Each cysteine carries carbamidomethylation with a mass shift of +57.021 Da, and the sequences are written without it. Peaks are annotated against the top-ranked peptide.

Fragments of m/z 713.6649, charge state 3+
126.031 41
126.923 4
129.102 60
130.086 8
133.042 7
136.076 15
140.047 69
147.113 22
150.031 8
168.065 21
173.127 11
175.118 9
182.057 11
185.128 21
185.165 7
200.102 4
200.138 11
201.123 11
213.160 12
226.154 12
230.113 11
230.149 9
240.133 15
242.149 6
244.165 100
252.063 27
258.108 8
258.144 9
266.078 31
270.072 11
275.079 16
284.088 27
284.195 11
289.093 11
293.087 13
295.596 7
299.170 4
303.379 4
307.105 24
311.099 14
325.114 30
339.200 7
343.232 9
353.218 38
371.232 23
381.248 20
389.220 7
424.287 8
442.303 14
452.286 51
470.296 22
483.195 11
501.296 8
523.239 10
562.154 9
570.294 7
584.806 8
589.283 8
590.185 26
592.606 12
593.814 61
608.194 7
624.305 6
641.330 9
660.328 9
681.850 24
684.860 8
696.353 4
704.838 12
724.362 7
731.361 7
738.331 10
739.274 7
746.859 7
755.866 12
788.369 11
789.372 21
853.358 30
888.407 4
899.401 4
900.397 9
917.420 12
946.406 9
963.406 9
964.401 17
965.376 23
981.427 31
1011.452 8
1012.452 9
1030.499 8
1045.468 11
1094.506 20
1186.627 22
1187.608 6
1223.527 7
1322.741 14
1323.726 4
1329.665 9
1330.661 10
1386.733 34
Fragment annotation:
m/z 147.113: y1
m/z 738.331: y6
m/z 853.358: y7
m/z 981.427: y8
m/z 1094.506: y9
m/z 1223.527: y10
m/z 200.138: b2
m/z 570.294: b5
m/z 641.330: b6
m/z 788.369: b7
m/z 1045.468: b9
m/z 523.239: b9^2
m/z 129.102: y1-H2O
m/z 130.086: y1-NH3
m/z 917.420: y8-CH4SO
m/z 963.406: y8-H2O
m/z 964.401: y8-NH3
m/z 1030.499: y9-CH4SO
m/z 624.305: b6-NH3
m/z 899.401: b8-NH3
Candidate: AKQNQAM(+15.99)QELQDEM(+15.99)DSLK
Chance of being right: 90%
Chemical formula: C85H143N25O35S2; Calculated monoisotopic mass: 2137.9620 Da; Mass error: +5.1 ppm; Share of listed intensity explained: 19%; Cleavages seen: 10 of 17; Protein match: Myosin heavy chain, striated muscle (AWC38_SpisGene5058, A0A2B4SM05); Species: Stylophora pistillata

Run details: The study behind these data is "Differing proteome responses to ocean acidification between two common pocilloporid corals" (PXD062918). The sample was taken from Stylophora pistillata. The study asks how two pocilloporid corals, Stylophora pistillata and Pocillopora damicornis, adjust their proteomes to ocean acidification. Colonies were kept for about two months in seawater at control (~480 ppm), moderate (~940 ppm) or high (~2800 ppm) pCO2, and whole-body tissue was analysed by label-free quantitative proteomics with three or more replicates per species and treatment. Experimental condition: material: whole body tissue; treatment: seawater pCO2 ~940 ppm; time: 62 days; medium: seawater at 28 C; method: Q Exactive HF, label-free. Proteolysis was carried out with trypsin. How were the ions fragmented? By HCD.